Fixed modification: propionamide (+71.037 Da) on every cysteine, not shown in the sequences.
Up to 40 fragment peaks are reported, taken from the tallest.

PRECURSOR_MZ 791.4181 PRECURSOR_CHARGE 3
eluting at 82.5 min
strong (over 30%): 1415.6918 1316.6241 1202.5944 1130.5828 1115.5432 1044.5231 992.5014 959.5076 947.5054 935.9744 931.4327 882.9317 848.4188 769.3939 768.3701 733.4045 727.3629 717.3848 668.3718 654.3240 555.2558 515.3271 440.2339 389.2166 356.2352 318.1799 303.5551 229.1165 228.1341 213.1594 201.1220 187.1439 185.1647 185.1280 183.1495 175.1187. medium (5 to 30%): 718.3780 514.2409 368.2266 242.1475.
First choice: unidentified

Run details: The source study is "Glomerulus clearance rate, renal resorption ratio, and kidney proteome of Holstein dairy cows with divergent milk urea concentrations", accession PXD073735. The specimen is from Bos taurus. enzyme=trypsin. Which instrument? Q Exactive HF.